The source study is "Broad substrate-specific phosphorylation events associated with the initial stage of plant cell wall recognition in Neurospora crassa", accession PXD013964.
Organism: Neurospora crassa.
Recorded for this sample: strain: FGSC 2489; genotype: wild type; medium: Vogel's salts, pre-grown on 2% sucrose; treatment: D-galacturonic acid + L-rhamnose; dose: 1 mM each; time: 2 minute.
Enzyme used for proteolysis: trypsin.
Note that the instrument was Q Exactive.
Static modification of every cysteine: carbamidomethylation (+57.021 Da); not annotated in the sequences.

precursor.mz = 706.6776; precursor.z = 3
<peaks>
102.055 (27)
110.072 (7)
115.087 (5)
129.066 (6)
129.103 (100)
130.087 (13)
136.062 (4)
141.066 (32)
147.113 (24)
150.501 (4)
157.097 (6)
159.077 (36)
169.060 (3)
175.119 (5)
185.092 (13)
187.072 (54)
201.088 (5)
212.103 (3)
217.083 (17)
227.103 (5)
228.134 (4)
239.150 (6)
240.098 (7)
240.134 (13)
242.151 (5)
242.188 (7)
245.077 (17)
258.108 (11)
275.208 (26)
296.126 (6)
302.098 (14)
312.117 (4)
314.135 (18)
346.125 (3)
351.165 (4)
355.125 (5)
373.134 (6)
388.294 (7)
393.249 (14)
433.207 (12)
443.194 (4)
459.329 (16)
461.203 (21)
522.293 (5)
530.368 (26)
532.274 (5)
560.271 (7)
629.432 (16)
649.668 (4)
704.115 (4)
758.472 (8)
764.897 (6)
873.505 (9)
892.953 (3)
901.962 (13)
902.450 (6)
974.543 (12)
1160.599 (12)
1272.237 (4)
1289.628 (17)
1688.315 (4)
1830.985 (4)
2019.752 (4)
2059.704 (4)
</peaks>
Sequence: ADEGAEQKEGETDEVAALKK (99%)
Formula: C87H144N24O37
Mass error: -0.7 ppm
Explained intensity: 60%
Protein's organism: Neurospora crassa
Residues the ladder does not order: A1-D2, A5-E9, G10-E11
Fragment ions: 102.055 E immonium, 129.103 y1-H2O, 130.087 y1-NH3, 147.113 y1, 159.077 a2, 169.060 b2-H2O, 187.072 b2, 240.098 int. EGA-H2O, 242.151 int. VAA, 258.108 int. EGA, 275.208 y2, 302.098 int. DEG, 346.125 int. ETD, 355.125 b4-H2O, 373.134 b4, 388.294 y3, 459.329 y4, 530.368 y5, 629.432 y6, 758.472 y7, 764.897 y14-NH3++, 873.505 y8, 892.953 y17-H2O++, 901.962 y17++, 974.543 y9, 1160.599 y11